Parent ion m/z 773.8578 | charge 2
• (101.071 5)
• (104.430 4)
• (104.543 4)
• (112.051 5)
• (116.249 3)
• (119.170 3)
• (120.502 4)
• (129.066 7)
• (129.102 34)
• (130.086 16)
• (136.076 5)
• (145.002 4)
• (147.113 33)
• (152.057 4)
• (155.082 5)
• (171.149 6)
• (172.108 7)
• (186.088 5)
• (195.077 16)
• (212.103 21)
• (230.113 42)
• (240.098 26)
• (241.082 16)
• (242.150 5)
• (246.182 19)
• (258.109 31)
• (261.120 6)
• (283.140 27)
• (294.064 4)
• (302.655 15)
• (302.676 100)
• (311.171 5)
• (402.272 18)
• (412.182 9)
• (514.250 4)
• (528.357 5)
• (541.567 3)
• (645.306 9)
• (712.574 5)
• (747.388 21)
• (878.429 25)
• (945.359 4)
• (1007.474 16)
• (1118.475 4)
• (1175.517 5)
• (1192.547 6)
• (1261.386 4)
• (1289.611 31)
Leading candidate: QEPGQEMTEDGVVK [0.99]
Elemental formula: C63H103N17O26S
Precursor mass error: +1.9 ppm
Share of listed intensity explained: 61%
Cleavages seen: 9 of 13
Order taken from the database: Q1-E2, T8-D10, G11-V12
Annotation:
y1+ 147.113
y2+ 246.182
y4+ 402.272
y7+ 747.388
y8+ 878.429
y9+ 1007.474
y11+ 1192.547
y12+ 1289.611
y12++ 645.306
b2+ 258.109
b4+ 412.182
y1-H2O+ 129.102
y1-NH3+ 130.086
y11-NH3+ 1175.517
b2-H2O+ 240.098
b2-NH3+ 241.082
a1+ 101.071
a2+ 230.113
PG internal 155.082
GQ internal 186.088
PGQ internal 283.140

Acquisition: Sample conditions: organism: mouse gut metagenome; material: faeces. Proteins were proteolysed with trypsin. Tandem mass spectra were obtained on Q Exactive HF by means of HCD fragmentation.